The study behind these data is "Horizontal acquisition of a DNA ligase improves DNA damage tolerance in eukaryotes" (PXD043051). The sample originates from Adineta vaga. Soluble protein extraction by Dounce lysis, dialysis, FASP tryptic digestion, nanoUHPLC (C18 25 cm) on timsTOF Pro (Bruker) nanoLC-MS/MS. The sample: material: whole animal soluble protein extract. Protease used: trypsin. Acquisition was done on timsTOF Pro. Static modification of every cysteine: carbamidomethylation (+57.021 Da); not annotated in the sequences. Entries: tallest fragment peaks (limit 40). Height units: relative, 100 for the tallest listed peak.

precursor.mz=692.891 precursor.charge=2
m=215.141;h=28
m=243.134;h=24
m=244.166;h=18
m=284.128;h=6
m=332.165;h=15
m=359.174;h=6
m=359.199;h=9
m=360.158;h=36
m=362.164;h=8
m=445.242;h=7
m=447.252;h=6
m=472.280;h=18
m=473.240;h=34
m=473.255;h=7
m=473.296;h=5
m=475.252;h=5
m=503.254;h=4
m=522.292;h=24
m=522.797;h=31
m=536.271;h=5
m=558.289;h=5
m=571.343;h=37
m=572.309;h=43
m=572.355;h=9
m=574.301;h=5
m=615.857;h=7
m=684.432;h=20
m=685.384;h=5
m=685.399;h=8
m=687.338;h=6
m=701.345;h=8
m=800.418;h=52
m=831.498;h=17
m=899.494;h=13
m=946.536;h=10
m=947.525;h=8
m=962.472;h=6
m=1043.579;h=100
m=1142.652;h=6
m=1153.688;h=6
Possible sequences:
#1 ELVPDFIVIDPK, secure
Mods: none | Theoretical neutral mass: 1383.7650 Da | Intensity explained: 71% | Neutral mass: 1383.767 Da | Residues the ladder does not order: E1-L2, P11-K12
Identified fragments: 244.166 y2 | 359.199 y3 | 472.280 y4 | 571.343 y5 | 684.432 y6 | 831.498 y7 | 946.536 y8 | 1043.579 y9 | 522.292 y9^2+ | 1142.652 y10 | 243.134 b2 | 701.345 b6 | 536.271 b5-H2O | 215.141 a2 | 360.158 int PDF | 473.240 int PDFI | 572.309 int PDFIV | 685.399 int PDFIVI | 522.797 y9^2+ isotope